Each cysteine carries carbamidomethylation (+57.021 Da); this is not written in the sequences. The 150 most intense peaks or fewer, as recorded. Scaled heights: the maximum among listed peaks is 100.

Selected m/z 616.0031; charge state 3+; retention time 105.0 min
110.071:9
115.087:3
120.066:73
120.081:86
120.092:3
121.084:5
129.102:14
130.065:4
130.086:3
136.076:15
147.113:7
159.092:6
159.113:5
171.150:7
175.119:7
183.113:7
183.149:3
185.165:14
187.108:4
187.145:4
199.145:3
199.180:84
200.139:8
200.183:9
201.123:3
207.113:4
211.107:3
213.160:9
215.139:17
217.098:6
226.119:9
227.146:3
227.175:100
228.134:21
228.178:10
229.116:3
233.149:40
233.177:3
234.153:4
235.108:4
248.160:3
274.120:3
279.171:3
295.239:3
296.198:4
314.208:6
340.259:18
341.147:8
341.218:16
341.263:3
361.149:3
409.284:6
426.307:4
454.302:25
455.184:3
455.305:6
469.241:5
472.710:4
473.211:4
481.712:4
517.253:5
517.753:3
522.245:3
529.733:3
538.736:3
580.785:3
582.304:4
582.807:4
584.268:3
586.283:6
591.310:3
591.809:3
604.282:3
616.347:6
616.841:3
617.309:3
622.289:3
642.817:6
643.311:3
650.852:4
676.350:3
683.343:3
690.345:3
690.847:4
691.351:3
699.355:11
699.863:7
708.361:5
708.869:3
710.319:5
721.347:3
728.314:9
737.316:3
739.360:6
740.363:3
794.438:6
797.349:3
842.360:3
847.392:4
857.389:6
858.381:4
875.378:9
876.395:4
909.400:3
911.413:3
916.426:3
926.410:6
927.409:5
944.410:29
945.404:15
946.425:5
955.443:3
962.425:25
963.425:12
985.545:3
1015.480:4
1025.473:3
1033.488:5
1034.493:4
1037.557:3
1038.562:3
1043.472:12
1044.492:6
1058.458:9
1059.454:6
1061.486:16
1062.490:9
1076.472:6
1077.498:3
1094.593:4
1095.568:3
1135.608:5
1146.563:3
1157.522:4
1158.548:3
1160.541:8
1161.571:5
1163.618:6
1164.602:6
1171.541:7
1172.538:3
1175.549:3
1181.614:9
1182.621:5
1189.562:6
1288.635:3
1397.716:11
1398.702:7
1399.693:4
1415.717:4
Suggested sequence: ILLNPQDKDGSFSVVIT
Reliability: 0.99
Elemental formula: C83H136N20O27
Intensity explained: 57%
Species: Homo sapiens
Precursor neutral mass: 1844.987 Da
Termini: one end was not made by the enzyme
Assignments: {"120.066": "y1", "120.081": "immonium F", "121.084": "immonium F M+1", "159.113": "internal SV-CO", "171.150": "internal VV-CO", "185.165": "internal VI-CO", "187.108": "internal SV", "199.145": "internal VV", "199.180": "a2", "200.139": "internal LN-CO", "200.183": "a2 M+1", "207.113": "internal SF-CO", "213.160": "internal VI", "215.139": "y2-H2O", "217.098": "internal SF-H2O", "226.119": "internal PQ", "227.175": "b2", "228.134": "internal LN", "228.178": "b2 M+1", "233.149": "y2", "234.153": "y2 M+1", "235.108": "internal SF", "314.208": "y3-H2O", "340.259": "b3", "341.147": "internal PQD", "341.218": "internal LLN", "341.263": "b3 M+1", "426.307": "a4", "454.302": "b4", "455.305": "b4 M+1", "469.241": "internal PQDK", "582.304": "b11-H2O 2+", "582.807": "b11-H2O 2+ M+1", "584.268": "internal PQDKD", "591.310": "b11 2+", "591.809": "b11 2+ M+1", "699.355": "b13-H2O 2+", "699.863": "b13-H2O 2+ M+1", "708.361": "b13 2+", "708.869": "b13 2+ M+1", "794.438": "b7", "1037.557": "b9", "1038.562": "b9 M+1", "1094.593": "b10", "1181.614": "b11", "1182.621": "b11 M+1", "1397.716": "b13-H2O", "1415.717": "b13"}

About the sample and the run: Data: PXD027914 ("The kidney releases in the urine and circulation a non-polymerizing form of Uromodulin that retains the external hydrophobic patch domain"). Sample: Homo sapiens. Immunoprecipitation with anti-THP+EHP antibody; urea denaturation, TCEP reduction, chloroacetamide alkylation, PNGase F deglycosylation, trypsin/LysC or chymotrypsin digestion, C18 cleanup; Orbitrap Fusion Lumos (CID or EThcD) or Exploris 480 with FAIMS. Sample details: material: urine; method: Orbitrap Exploris 480, FAIMS 3 compensation voltages, 180 min gradient. Protein cleavage by trypsin. The fragments were produced by HCD.